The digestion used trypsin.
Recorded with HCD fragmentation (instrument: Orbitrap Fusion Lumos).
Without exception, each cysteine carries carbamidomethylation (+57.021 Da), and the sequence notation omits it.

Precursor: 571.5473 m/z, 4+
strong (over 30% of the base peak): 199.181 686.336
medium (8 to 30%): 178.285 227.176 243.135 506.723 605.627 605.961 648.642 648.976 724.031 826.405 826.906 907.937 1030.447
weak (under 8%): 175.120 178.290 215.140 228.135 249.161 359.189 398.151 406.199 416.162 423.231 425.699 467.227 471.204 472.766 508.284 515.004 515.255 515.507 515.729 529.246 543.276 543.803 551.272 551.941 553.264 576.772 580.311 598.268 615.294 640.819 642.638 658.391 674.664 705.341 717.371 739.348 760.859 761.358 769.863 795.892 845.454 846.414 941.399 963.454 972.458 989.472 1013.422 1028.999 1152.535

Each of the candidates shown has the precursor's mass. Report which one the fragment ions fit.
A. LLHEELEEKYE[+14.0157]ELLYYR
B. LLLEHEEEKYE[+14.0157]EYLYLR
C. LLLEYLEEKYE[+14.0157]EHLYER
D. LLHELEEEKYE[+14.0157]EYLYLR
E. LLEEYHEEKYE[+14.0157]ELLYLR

Option C: LLLEYLEEKYE[+14.0157]EHLYER.

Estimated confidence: 85%
Also possible: LLLEYLEEKYEE[+14.0157]HLYER 5%
Peak assignments, assuming the first: y1 (175.120), a2 (199.181), LE-CO internal (215.140), b2 (227.176), LE internal (243.135), y5 2+ (359.189), LEY internal (406.199), y3 (467.227), y15 4+ (515.004), y15 4+ isotope (515.255), y15 4+ 2nd isotope (515.507), y16 4+ (543.276), y12 3+ (551.272), y8 2+ (576.772), y4 (580.311), y13 3+ (605.627), y13 3+ isotope (605.961), y9 2+ (640.819), y14 3+ (648.642), y14 3+ isotope (648.976), y15 3+ (686.336), y10 2+ (705.341), y5 (717.371), y16 3+ (724.031), y11-H2O 2+ (760.859), y11-H2O 2+ isotope (761.358), y11 2+ (769.863), y12 2+ (826.405), y12 2+ isotope (826.906), y6 (846.414), y13 2+ (907.937), y14-H2O 2+ (963.454), y14 2+ (972.458), y7 (989.472), y15 2+ (1028.999), y8 (1152.535)